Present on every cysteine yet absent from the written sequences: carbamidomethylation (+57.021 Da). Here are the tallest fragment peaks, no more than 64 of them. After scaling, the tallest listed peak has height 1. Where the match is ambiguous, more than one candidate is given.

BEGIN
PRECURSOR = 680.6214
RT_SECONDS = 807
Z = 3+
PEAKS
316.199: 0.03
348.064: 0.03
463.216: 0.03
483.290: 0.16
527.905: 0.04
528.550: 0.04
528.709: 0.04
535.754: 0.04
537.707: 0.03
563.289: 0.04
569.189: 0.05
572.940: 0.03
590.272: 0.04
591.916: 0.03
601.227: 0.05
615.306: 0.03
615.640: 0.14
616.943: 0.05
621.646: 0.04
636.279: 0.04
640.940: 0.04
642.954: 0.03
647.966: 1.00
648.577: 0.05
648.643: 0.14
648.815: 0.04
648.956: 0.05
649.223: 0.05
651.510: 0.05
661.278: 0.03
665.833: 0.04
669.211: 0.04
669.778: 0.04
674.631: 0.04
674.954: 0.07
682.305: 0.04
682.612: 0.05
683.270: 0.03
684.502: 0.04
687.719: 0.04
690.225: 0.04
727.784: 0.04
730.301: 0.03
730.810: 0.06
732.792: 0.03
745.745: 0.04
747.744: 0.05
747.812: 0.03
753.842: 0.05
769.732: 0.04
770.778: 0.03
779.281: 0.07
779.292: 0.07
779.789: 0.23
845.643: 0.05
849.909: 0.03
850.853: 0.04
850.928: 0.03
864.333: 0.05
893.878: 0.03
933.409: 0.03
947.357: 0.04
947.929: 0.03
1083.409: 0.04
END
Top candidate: KLS(+79.97)HDAES(+79.97)EREDPAPAK
Certainty: strong
Alternative assignments: -
Modifications: phosphorylation on S3 and phosphorylation on S8; Precursor mass error: +1.2 ppm; Cleavages seen: 4 of 16; From protein: Ras-responsive element-binding protein 1 (RREB1, Q92766); Residues: 173-189; Taxon: Homo sapiens; Neutral mass: 2038.842 Da; Order taken from the database: K1-H4, A6-D12, P13-A16
Peak annotations: {"y5": 483.290, "y13++": 747.812, "b5": 661.278, "b12++": 779.281, "b16++": 947.357, "y15-H3PO4++": 850.853, "b5-H3PO4": 563.289, "b12-H3PO4++": 730.301, "b12-NH3++": 770.778, "precursor-H3PO4+++": 647.966, "precursor-NH3+++": 674.954}

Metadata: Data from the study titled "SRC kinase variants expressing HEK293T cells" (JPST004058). Sample species: Homo sapiens. The sample: strain: HEK293T; material: cell lysate; extract: TiO2 phosphopeptide enrichment. Digestion was done with trypsin.